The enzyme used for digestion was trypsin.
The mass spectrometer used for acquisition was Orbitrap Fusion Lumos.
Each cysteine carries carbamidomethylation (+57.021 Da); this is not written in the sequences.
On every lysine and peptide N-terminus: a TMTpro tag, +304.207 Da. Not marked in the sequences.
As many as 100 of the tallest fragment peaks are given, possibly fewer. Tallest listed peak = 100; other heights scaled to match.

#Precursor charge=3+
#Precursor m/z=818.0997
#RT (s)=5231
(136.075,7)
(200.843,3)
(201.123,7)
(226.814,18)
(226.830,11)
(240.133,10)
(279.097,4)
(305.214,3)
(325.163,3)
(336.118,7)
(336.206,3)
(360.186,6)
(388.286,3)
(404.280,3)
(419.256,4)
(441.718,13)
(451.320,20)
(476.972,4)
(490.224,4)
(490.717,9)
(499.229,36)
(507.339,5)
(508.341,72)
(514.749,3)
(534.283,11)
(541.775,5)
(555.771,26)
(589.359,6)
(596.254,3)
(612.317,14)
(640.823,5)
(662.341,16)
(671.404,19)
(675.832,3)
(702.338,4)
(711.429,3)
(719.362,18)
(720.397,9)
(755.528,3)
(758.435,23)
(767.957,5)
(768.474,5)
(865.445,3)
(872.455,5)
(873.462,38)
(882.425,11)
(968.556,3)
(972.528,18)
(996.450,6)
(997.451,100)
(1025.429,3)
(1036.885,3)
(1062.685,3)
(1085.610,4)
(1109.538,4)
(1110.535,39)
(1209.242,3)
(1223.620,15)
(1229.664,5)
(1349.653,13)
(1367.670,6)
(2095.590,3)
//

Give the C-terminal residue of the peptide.
K = lysine.

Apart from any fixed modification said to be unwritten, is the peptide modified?
None.

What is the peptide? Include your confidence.
1. NDQGYDILGSLVDSYGK (confidence 99%)

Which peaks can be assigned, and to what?
451.320 -> y1, 508.341 -> y2, 671.404 -> y3, 336.206 -> y3^2+, 758.435 -> y4, 873.462 -> y5, 972.528 -> y6, 1085.610 -> y7, 1229.664 -> y9, 419.256 -> b1, 534.283 -> b2, 662.341 -> b3, 719.362 -> b4, 882.425 -> b5, 997.451 -> b6, 1110.535 -> b7, 1223.620 -> b8, 1367.670 -> b10, 702.338 -> b4-NH3, 1349.653 -> b10-H2O, 201.123 -> int SL, 279.097 -> int YD, 336.118 -> int GYD, 136.075 -> imm(Y), 305.214 -> cleaved tag

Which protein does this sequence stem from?
Lipoprotein (Bd0210, Q6MR85), residues 159 to 175.

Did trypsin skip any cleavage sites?
Zero.